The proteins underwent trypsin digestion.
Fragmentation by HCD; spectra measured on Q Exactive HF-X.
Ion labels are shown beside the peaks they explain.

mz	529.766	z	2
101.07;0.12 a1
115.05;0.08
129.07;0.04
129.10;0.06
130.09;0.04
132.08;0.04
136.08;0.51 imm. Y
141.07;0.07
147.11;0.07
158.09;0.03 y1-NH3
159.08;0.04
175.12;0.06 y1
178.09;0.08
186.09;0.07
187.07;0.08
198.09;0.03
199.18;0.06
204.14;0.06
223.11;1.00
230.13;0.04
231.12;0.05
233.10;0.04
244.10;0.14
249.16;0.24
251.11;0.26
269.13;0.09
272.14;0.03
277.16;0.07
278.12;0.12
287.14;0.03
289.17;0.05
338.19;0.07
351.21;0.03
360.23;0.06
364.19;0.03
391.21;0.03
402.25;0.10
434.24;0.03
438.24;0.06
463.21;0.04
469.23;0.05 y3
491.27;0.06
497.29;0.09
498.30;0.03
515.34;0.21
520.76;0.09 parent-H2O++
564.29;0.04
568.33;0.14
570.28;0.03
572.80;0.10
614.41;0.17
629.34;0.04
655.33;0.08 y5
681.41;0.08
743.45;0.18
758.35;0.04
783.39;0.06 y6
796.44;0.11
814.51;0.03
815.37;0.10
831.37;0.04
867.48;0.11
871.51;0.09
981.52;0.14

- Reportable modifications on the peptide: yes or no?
  Modifications to report: none.

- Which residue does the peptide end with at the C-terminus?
  R, arginine.

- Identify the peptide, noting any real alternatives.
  {"QFQSVYMR": "95%"}

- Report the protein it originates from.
  HD domain-containing protein (C122C_0969, A0A9Q3SXH7, Leuconostoc gasicomitatum), residues 111 to 118.

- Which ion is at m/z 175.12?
  m/z 175.12 is due to y1, that is, the last residue (R), charge 1+.